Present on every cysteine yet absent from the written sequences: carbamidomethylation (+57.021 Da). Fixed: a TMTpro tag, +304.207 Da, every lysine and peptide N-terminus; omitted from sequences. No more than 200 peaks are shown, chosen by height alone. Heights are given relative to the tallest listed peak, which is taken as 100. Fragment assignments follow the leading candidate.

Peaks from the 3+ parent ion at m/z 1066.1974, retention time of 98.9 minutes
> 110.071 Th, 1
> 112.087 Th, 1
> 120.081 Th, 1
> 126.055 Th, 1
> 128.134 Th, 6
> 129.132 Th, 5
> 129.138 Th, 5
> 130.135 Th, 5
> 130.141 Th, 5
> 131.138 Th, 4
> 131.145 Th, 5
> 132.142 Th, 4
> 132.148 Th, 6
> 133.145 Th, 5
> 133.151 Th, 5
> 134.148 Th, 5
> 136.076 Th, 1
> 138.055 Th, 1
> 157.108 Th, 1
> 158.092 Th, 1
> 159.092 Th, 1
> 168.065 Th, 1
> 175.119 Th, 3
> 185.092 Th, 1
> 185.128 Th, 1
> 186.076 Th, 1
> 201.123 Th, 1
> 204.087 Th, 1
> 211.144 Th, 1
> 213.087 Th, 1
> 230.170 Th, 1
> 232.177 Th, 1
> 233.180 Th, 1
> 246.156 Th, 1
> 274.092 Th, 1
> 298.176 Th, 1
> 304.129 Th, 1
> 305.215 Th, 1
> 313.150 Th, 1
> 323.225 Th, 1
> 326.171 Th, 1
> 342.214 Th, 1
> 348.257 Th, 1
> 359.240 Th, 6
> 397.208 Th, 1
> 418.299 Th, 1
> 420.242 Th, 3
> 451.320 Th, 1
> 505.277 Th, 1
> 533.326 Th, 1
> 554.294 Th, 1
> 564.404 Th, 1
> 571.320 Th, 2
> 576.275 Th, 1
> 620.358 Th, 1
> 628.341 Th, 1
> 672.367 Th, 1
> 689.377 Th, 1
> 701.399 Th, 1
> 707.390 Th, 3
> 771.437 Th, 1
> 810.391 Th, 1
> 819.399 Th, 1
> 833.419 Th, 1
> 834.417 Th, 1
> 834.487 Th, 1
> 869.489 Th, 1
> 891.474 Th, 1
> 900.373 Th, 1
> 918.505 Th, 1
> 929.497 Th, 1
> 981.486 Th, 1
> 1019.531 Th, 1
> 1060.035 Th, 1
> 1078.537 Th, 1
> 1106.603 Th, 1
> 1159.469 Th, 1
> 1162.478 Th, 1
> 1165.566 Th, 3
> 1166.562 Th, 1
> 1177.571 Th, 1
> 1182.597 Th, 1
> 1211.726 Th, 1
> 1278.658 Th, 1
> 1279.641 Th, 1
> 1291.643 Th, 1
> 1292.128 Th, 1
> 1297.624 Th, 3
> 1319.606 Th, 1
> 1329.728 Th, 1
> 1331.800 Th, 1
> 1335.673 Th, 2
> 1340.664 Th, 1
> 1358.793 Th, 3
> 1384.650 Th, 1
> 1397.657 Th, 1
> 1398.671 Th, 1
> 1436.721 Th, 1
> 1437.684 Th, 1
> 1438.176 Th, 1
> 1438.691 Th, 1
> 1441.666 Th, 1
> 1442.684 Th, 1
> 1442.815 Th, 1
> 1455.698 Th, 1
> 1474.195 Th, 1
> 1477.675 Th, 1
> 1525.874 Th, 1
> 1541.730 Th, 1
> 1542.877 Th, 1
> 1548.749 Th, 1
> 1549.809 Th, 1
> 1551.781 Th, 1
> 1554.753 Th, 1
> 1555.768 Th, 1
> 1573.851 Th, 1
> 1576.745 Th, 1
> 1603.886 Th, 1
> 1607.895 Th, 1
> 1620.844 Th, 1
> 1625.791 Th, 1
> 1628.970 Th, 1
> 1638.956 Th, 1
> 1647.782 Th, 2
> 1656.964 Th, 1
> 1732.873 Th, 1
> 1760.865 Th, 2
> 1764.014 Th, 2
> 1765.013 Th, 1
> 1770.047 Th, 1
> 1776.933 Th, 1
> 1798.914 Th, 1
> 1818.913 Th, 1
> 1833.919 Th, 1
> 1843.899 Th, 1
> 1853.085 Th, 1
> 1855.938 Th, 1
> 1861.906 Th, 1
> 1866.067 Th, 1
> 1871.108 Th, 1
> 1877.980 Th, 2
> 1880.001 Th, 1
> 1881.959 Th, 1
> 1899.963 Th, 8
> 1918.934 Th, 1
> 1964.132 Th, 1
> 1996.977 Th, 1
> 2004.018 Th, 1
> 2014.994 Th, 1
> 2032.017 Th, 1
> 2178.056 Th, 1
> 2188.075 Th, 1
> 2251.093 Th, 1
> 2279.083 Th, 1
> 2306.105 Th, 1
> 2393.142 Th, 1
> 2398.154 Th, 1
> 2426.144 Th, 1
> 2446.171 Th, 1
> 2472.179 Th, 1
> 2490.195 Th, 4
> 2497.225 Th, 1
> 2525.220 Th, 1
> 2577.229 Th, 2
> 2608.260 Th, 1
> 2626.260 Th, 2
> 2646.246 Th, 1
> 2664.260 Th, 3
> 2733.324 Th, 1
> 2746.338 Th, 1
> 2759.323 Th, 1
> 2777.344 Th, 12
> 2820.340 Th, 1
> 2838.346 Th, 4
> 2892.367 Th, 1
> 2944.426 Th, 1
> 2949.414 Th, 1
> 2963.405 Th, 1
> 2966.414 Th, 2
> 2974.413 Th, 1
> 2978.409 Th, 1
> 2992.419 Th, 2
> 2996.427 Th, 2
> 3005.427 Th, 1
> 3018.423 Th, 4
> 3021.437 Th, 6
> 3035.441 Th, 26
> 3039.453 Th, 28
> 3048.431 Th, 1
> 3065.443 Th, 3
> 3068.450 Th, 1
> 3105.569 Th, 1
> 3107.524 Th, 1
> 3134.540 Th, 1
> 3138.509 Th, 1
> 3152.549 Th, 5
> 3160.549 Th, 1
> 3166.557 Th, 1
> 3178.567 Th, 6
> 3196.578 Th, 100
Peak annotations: 175.12 -> y1 +R, 246.16 -> y2 +A, 359.24 -> y3 +L, 571.32 -> y5 +PD, 672.37 -> y6 +T, 771.44 -> y7 +V, 918.51 -> y8 +F, 1078.54 -> y9 +C, 1165.57 -> y10 +S, 1278.66 -> y11 +L, 1335.67 -> y12 +G, 1436.72 -> y13 +T, 1549.81 -> y14 +L, 1620.84 -> y15 +A, 1776.93 -> y17 +GV, 1877.98 -> y18 +T, 2014.99 -> y19 +D[+21.9819], 2178.06 -> y20 +Y, 2306.11 -> y21 +Q, 2393.14 -> y22 +S, 2490.20 -> y23 +P, 2577.23 -> y24 +S, 2664.26 -> y25 +S, 2777.34 -> y26 +L, 420.24 -> b1 +D, 533.33 -> b2 +L, 620.36 -> b3 +S, 707.39 -> b4 +S, 891.47 -> b6 +PS, 1019.53 -> b7 +Q, 1182.60 -> b8 +Y, 1319.61 -> b9 +D[+21.9819], 1477.68 -> b11 +TG, 1576.75 -> b12 +V, 1647.78 -> b13 +A, 1760.87 -> b14 +L, 1861.91 -> b15 +T, 1918.93 -> b16 +G, 2032.02 -> b17 +L, 2279.08 -> b19 +SC, 2426.14 -> b20 +F, 2525.22 -> b21 +V, 2626.26 -> b22 +T, 2838.35 -> b24 +PD, 157.11 -> y1-H2O, 158.09 -> y1-NH3, 342.21 -> y3-NH3, 554.29 -> y5-NH3, 1996.98 -> y19-H2O, 2472.18 -> y23-H2O, 2646.25 -> y25-H2O, 2759.32 -> y26-H2O, 689.38 -> b4-H2O, 1843.90 -> b15-H2O, 2608.26 -> b22-H2O, 2820.34 -> b24-H2O, 3005.43 -> b26-NH3, 1548.75 -> a12, 1732.87 -> a14, 1833.92 -> a15, 2004.02 -> a17, 2251.09 -> a19, 2398.15 -> a20, 2497.23 -> a21, 3196.58 -> parent, 298.18 -> VTP internal, 313.15 -> PSQ internal, 326.17 -> PDL internal, 397.21 -> PDLA internal, 112.09 -> immonium R-NH3, 120.08 -> immonium F, 136.08 -> immonium Y, 305.22 -> cleaved tag, 128.13 -> tag reporter, 129.13 -> tag reporter, 129.14 -> tag reporter, 130.14 -> tag reporter, 130.14 -> tag reporter, 131.14 -> tag reporter, 131.15 -> tag reporter, 132.14 -> tag reporter, 132.15 -> tag reporter, 133.15 -> tag reporter, 133.15 -> tag reporter, 134.15 -> tag reporter, 1166.56 -> y10 13C
Top hit: DLSSPSQYDTGVALTGLSCFVTPDLAR, carrying a sodium ion in place of a proton (+21.982 Da) at an undetermined site
Probability: 0.90
Species: Rattus norvegicus | Observed mass: 3195.570 Da

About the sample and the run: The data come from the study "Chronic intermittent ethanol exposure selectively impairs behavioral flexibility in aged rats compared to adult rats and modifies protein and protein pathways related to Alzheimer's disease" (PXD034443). Biological source: Rattus norvegicus. Recorded for this sample: material: hippocampus; time: aged (70 weeks old at start); tmt mix: ethanol gavage and water gavage rats; fraction: 3. For digestion, trypsin was used. The mass spectrometer used for acquisition was Q Exactive HF.